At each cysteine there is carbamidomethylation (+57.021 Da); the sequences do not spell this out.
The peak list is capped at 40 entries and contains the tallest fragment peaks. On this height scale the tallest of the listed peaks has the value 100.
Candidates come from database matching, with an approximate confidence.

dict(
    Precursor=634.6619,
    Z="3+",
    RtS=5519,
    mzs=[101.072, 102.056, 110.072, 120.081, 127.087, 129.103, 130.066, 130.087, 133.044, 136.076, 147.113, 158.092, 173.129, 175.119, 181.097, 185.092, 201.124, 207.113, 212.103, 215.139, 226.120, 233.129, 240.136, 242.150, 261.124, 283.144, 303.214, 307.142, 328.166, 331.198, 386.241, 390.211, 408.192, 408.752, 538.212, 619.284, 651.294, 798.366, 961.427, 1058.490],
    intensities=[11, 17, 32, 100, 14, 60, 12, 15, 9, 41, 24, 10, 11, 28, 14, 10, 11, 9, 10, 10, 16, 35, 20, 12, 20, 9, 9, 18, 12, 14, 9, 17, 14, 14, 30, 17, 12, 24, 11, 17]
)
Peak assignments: 147.113: y1+ +K; 307.142: y2+ +C; 538.212: y4+ +CA; 651.294: y5+ +I; 798.366: y6+ +F; 961.427: y7+ +Y; 1058.490: y8+ +P; 386.241: b3+ +KEK; 242.150: b4++ +P; 129.103: y1-H2O+; 130.087: y1-NH3+; 240.136: b2-H2O+; 233.129: internal PY-CO; 261.124: internal PY; 408.192: internal PYF; 102.056: immonium E; 120.081: immonium F; 133.044: immonium C(cam); 136.076: immonium Y
Match: KEKPTFIPYFICACK - 99%
Mods: only the fixed ones
Molecular formula: C89H136N20O22S2
Error: +3.1 ppm
Explained intensity: 63%
Protein: Transcription elongation factor SPT6 (SUPT6H, Q7KZ85)
Residues: 1452-1466
Measured neutral mass: 1900.964 Da
Order not shown by the fragments: K1-K3, T5-I7, C12-A13

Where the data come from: The sample is from Homo sapiens. Sample conditions: strain: HUVEC (primary human umbilical vein endothelial cells); material: endothelial cells; treatment: interleukin 1-beta; extract: nuclear protein fraction; method: label-free DDA, Q Exactive. Digested with trypsin. Fragmentation: HCD.